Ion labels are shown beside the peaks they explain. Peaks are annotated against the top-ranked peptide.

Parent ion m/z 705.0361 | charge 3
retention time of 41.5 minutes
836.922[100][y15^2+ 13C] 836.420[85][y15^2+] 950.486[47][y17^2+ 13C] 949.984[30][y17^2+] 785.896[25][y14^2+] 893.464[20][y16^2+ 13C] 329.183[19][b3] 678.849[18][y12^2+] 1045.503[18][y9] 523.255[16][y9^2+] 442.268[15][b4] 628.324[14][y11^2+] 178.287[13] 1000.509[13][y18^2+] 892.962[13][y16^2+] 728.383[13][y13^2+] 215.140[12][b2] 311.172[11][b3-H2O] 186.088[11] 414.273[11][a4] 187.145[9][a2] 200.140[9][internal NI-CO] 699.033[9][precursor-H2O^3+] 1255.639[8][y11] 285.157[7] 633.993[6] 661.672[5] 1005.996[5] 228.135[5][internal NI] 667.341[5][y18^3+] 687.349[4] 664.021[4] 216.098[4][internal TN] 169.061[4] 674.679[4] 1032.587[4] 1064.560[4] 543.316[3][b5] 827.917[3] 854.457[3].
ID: ITNITDVTPIPHN(-17.03)GC(+57.02)RPPK
Certainty: 65%
Alternative assignments: other [35%]

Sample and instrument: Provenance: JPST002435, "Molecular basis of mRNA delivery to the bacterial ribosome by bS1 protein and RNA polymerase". The sample analysed here came from Escherichia coli. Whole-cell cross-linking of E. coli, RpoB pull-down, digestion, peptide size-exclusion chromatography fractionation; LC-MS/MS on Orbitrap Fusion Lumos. The sample: fraction: peptide SEC fraction 9. Enzyme: trypsin. Run on Orbitrap Fusion Lumos, fragmented with HCD.